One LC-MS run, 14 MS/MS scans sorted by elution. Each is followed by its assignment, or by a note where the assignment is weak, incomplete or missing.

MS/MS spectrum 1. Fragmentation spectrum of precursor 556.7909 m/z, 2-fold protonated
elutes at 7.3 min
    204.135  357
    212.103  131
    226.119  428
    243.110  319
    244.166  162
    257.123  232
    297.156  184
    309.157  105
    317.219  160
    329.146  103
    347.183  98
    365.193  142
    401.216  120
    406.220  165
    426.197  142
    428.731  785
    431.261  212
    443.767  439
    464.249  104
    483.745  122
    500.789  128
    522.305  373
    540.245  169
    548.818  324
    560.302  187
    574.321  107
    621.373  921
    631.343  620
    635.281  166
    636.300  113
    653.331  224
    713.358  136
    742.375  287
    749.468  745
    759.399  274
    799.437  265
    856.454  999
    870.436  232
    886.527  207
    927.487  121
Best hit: unassigned

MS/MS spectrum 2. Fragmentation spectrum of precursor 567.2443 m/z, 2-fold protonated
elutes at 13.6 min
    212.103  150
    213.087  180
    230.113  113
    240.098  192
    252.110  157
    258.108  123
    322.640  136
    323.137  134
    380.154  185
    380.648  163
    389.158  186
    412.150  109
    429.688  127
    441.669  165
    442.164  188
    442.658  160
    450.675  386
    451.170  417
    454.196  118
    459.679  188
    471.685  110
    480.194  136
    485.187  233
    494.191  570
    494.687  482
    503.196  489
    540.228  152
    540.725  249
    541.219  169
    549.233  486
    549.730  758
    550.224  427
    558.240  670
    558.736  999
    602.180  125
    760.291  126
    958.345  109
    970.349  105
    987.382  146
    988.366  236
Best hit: no reliable match

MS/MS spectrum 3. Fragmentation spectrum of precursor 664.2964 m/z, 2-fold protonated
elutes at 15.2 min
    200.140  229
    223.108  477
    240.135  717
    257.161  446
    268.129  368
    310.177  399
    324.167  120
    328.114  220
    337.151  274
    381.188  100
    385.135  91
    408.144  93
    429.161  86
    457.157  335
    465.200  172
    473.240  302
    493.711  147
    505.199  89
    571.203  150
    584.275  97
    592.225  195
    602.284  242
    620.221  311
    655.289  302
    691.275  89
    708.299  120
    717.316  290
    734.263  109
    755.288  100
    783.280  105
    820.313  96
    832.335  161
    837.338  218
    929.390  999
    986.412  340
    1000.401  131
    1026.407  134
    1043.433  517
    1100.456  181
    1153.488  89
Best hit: (cam)-QVNPDDEYYK - 0.70
Peak identities: y7 (929.390), y8 (1043.433), a2 (257.161), y2 (310.177), b2-NH3 (268.129), internal PDDE (457.157), internal PDDEY (620.221), parent-H2O++ (655.289), y3 (473.240), y5 (717.316), y4 (602.284), internal PDD (328.114), b7-H2O (837.338), y7++ (465.200), y6 (832.335), internal DEYY (571.203), y8-NH3 (1026.407), b8-H2O (1000.401), b6-H2O (708.299), internal PDDEYY (783.280), b3-H2O (381.188), y4-H2O (584.275), internal DEY (408.144)

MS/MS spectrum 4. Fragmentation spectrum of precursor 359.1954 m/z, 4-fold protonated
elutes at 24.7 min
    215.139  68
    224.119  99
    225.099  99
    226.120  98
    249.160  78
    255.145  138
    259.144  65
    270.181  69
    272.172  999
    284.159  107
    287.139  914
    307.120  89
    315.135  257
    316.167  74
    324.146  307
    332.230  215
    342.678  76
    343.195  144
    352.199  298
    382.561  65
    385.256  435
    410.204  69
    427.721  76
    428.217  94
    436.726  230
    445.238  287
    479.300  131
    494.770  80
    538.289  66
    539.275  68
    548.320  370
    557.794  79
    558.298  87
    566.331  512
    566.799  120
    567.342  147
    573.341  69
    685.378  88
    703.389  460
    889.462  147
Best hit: STLGSVWHSFK(cam)K - 0.70
Peak identities: y4 (566.331), y5 (703.389), y4-H2O (548.320), internal WH (324.146), y5++ (352.199), y6++ (445.238), y6-NH3++ (436.726), y2 (332.230), y6 (889.462), y5-H2O++ (343.195), y3 (479.300), y9++ (566.799), b3-H2O (284.159), internal HS (225.099), b5-H2O (428.217), y5-H2O (685.378), y9-H2O++ 13C (558.298), y7++ (494.770), y9-H2O++ (557.794), internal TL (215.139), y8++ (538.289)

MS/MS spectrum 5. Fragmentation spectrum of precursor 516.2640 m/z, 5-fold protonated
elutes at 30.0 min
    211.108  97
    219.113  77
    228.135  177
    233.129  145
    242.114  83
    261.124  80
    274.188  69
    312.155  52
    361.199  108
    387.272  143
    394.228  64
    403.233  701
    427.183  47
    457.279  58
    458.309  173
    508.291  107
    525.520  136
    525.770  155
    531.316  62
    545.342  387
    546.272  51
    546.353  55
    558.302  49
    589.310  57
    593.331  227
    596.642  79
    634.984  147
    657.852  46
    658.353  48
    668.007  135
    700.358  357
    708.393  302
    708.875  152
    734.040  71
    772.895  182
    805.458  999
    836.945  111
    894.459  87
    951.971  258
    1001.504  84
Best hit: AFGTTPVDDKETEHREGFTALVR via the M+1 peak - 0.99
Calculated monoisotopic mass: 2575.2667 Da
Peak identities: y18+++ (700.358), y16++ (951.971), y10++ (593.331), y13++ (772.895), y4 (458.309), y16+++ (634.984), y3 (387.272), y17+++ (668.007), y14++ (836.945), y15++ (894.459), y17++ (1001.504), y15+++ (596.642), b2 (219.113), y19+++ (734.040), y2 (274.188), internal PVD (312.155), y14+++ (558.302), y11++ 13C (658.353), internal PVDD (427.183), y11++ (657.852)

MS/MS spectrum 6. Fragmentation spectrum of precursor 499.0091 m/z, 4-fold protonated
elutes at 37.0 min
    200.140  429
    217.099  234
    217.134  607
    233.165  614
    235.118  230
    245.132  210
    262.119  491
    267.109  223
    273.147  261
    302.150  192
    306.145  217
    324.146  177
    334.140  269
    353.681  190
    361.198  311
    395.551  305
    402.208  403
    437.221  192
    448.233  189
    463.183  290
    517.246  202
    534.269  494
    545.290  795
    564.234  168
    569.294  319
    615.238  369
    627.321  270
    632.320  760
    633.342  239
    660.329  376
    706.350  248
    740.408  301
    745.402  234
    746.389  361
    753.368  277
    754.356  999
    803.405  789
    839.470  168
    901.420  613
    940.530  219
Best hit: LFNLWHEHLPHYTTK(cam) - 0.25; alternatively LFNLWHEHLPH(cam)YTTK - 0.05
Peak identities, assuming the first: y6 (803.405), a2 (233.165), y6++ (402.208), y10++ (660.329), y4 (569.294), y11++ (753.368), y14+++ (627.321), y5 (706.350), y5++ (353.681)

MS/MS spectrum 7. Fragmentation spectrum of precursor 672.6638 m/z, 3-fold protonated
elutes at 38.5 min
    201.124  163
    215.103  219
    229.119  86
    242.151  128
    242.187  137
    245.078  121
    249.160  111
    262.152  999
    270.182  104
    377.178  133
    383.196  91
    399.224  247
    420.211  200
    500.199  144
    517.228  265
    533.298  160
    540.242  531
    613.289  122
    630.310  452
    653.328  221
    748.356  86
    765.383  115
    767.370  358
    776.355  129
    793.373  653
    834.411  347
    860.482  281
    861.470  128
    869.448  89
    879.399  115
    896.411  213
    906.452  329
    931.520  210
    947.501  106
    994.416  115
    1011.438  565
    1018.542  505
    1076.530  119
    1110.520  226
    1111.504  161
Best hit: (cam)-TDKDIYIVDENIYDSR - 0.30; alternatively TDK(cam)DIYIVDENIYDSR - 0.05
Peak identities, assuming the first: y2 (262.152), b6 (793.373), y8 (1011.438), y4 (540.242), b5 (630.310), y6 (767.370), b7 (906.452), b4 (517.228), y5 (653.328), internal VD (215.103), y7 (896.411), internal DI-CO (201.124), b4-NH3 (500.199), y3 (377.178), b5-NH3 (613.289), internal DE (245.078), a6 (765.383), y8-NH3 (994.416), internal DI (229.119)

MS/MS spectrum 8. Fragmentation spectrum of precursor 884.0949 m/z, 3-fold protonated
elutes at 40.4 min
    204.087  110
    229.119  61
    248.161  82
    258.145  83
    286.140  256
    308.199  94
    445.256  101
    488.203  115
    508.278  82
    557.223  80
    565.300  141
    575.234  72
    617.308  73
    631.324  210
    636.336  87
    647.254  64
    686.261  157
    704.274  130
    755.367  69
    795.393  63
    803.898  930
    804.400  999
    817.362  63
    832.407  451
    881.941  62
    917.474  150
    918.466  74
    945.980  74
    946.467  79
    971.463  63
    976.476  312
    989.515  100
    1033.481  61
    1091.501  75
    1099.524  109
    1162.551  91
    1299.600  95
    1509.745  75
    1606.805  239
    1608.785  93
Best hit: (cam)-LDSDSEIAGVPPLHADGPGEAGPYTK - 0.65; alternatively LD(cam)SDSEIAGVPPLHADGPGEAGPYTK - 0.05
Peak identities, assuming the first: y8-H2O (804.400), y16++ (803.898), y10 (976.476), b2 (286.140), y16 (1606.805), internal PPLHAD (631.324), b6-H2O (686.261), y19++ (917.474), y5 (565.300), b6 (704.274), b4 (488.203), internal PPLH (445.256), y13 (1299.600), internal PPL (308.199), y12 (1162.551), y6 (636.336), a2 (258.145), y2 (248.161), y4 (508.278), b5-H2O (557.223), y11 (1091.501), y15 (1509.745), b5 (575.234), y15++ (755.367), b7 (817.362), y16-NH3++ (795.393), y18++ (881.941)

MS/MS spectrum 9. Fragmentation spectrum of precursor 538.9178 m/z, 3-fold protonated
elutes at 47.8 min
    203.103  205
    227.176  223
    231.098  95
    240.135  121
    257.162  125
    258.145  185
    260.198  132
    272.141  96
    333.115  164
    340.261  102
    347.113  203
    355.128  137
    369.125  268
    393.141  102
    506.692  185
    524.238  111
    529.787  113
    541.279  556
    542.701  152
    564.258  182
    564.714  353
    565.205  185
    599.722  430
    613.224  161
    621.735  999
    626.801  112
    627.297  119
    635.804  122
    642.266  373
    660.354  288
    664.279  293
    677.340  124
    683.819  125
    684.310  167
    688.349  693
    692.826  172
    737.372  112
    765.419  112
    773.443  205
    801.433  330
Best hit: TENPQEIYDNILK, carrying a calcium ion in place of two protons (+37.947 Da) at an undetermined site - 0.40
Peak identities: a2 (203.103), y11++ (692.826), y11-NH3++ (684.310), y2 (260.198), y11-H2O++ (683.819), y10++ (635.804), y10-NH3++ (627.297), y10-H2O++ (626.801), y6 (765.419), b2 (231.098)

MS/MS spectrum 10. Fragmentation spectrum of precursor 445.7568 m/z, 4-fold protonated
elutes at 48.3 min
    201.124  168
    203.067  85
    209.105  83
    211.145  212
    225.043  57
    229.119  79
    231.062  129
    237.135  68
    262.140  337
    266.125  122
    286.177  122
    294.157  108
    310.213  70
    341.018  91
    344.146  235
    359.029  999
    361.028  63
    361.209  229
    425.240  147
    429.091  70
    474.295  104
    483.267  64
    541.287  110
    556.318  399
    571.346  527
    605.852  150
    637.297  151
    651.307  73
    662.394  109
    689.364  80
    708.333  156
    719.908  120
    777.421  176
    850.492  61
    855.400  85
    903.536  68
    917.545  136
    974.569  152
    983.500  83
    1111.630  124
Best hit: IIDDIVHAFK(cam)PLVDK - 0.65; alternatively IIDDIVH(cam)AFKPLVDK - 0.05
Peak identities, assuming the first: y5 (571.346), y9++ (556.318), y2 (262.140), internal IDD (344.146), y3 (361.209), internal PL (211.145), y13++ (777.421), internal ID-CO (201.124), y8 (974.569), y10++ (605.852), internal PLVD (425.240), internal DD (231.062), y9 (1111.630), y5++ (286.177), y12++ (719.908), internal HAFK(cam) (541.287), y11++ (662.394), y4 (474.295), internal DD-CO (203.067), internal HA (209.105), internal ID (229.119), internal PLV (310.213), y7 (903.536), internal VH (237.135)

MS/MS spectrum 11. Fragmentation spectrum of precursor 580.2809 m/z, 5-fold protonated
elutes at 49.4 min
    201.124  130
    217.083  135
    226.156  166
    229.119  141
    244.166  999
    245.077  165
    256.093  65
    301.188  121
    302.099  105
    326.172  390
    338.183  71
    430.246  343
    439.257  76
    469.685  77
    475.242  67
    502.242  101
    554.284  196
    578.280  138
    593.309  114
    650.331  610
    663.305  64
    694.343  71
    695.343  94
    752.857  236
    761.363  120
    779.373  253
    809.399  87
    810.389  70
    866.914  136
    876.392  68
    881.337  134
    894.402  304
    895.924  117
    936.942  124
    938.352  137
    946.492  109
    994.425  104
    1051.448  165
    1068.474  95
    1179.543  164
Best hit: LSHHM(cam)C(cam)DLKPLDLDGTLDEGYWPK - 0.35; alternatively LSHH(cam)MC(cam)DLKPLDLDGTLDEGYWPK - 0.10; alternatively LSHHMC(cam)D(cam)LKPLDLDGTLDEGYWPK - 0.10; alternatively LSHHMC(cam)DLK(cam)PLDLDGTLDEGYWPK - 0.05
Peak identities, assuming the first: y2 (244.166), y5 (650.331), internal PLD (326.172), y3 (430.246), y7 (894.402), y6 (779.373), b12++ (752.857), internal PLDLD (554.284), y2-H2O (226.156), b8 (1051.448), internal DE (245.077), b9 (1179.543), b4-H2O++ (229.119), b14+++ (578.280), b14++ (866.914), internal DE-CO (217.083), b2 (201.124), b16-H2O++ (936.942), y6-H2O (761.363), y4 (593.309), internal DEG (302.099), b12+++ (502.242), b11++ (695.343), b13++ (809.399), b7++ (469.685), internal PLDL (439.257), b3 (338.183), y7-H2O (876.392), b4 (475.242), b5 (663.305)

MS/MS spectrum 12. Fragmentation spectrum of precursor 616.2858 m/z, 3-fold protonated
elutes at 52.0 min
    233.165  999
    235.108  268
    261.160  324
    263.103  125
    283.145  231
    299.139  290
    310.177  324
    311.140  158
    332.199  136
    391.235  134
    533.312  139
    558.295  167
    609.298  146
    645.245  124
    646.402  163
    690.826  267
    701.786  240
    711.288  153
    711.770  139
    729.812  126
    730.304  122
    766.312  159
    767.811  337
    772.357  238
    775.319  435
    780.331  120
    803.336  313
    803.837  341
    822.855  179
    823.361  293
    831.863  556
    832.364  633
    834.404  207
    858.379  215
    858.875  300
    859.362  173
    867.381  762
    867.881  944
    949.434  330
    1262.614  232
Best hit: IALFIAEGGPEC(cam)FQEK with a calcium ion in place of two protons (+37.947 Da) (unlocalised) - 0.40
Peak identities: y15++ 13C (867.881), y15++ (867.381), y14++ 13C (832.364), y14++ (831.863), y13++ (775.319), y15-NH3++ (858.875), y14-H2O++ 13C (823.361), y12++ (701.786), y15-H2O++ (858.379), y14-H2O++ (822.855), y13-H2O++ (766.312), internal ALF (332.199), y11++ (645.245)

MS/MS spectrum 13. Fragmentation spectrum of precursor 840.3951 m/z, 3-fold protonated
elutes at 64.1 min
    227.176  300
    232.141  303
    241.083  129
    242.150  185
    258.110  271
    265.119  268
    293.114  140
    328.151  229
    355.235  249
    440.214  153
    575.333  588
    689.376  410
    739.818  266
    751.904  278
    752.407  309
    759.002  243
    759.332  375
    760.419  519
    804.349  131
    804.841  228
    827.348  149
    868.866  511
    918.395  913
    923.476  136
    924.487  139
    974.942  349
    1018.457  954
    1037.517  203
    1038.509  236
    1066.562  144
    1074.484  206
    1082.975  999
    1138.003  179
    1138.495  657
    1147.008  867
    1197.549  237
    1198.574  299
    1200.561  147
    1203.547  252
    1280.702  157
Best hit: ILQESIVEEC(cam)VC(cam)NYANPFVGR and a sodium ion in place of a proton (+21.982 Da), position not fixed by the fragments - 0.90
Peak identities: y18++ (1082.975), y17++ (1018.457), y15++ (918.395), y19++ (1147.008), y19-NH3++ (1138.495), y5 (575.333), y7 (760.419), y14++ (868.866), y6 (689.376), y16++ (974.942), y2 (232.141), b2 (227.176), internal QE (258.110), y20++ (1203.547), b3 (355.235), y10 (1197.549), y9 (1037.517), internal LQ (242.150), y19-H2O++ (1138.003), y8 13C (924.487), y8 (923.476), y13++ (804.349)

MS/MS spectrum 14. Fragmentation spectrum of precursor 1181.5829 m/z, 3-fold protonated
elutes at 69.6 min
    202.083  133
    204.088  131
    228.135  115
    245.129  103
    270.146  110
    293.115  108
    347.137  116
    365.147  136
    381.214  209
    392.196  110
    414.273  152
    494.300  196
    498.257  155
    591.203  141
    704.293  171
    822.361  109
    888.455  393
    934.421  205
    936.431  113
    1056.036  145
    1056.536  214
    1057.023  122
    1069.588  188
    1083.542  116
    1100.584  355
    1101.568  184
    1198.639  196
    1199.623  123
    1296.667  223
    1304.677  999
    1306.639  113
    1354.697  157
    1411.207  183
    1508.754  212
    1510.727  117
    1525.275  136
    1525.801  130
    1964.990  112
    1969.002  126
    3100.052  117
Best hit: NSYENLNVPTALDFYQTSLRDPAFYQLYAK via the M+1 peak - 0.65; alternatively NSYENLNVPTALDFYQTSLRDPAFYQ(deam)LYAK - 0.10; alternatively NSYENLNVPTALDFYQ(deam)TSLRDPAFYQLYAK - 0.05; alternatively NSYEN(deam)LNVPTALDFYQTSLRDPAFYQLYAK - 0.05
Peak identities, assuming the first: y9 (1100.584), y17++ 13C (1056.536), y3 (381.214), y4 (494.300), y24++ (1411.207), b6-NH3 (704.293), y11-NH3 (1354.697), internal PTALD (498.257), y17++ (1056.036), b5-NH3 (591.203), b3 (365.147), b2 (202.083), b3-H2O (347.137), internal NL (228.135), internal PTA (270.146), internal YE (293.115)

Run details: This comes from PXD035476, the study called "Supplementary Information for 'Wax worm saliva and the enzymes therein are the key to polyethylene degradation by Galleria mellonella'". The sample is from Galleria mellonella. Conditions of this sample: material: saliva; time: larva; medium: beeswax. Proteolytic enzyme: trypsin. These spectra were measured on Q Exactive HF.